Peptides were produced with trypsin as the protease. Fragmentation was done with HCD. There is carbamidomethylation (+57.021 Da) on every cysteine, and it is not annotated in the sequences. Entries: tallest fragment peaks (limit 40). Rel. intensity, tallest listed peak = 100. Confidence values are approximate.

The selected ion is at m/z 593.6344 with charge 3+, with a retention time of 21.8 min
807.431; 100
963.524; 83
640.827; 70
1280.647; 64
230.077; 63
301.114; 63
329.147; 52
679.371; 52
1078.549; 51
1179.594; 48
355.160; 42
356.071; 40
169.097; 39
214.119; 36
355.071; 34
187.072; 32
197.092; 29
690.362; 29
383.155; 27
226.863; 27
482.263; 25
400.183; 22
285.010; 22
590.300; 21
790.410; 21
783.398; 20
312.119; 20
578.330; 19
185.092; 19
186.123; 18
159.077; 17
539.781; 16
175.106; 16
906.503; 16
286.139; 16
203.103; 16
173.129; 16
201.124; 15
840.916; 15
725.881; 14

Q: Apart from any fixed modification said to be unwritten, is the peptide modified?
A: No, none to report.

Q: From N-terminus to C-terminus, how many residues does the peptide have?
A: 17 residues.

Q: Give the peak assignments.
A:
y5	578.330
y6	679.371
y7	807.431
y8	906.503
y9	963.524
y9 2+	482.263
y10	1078.549
y10 2+	539.781
y11	1179.594
y11 2+	590.300
y12	1280.647
y12 2+	640.827
y13 2+	690.362
y14 2+	725.881
y15 2+	783.398
b2	214.119
b3	329.147
b4	400.183
y7-NH3	790.410
b2-NH3	197.092
b3-NH3	312.119
b4-NH3	383.155
a2	186.123
int DA-CO	159.077
int VT-CO	173.129
int TT-CO	175.106
int TT-H2O	185.092
int DA	187.072
int VT	201.124
int TT	203.103
int ND	230.077
int DAV	286.139
int NDA	301.114

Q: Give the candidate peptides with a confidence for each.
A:
* VNDAVTTDGVQTTRSSK (confidence 0.99)

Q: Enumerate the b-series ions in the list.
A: b2, b3 and b4.

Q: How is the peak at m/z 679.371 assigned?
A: The ion y6 gives the peak at m/z 679.371; it corresponds to the last 6 residues (TTRSSK), charge 1+.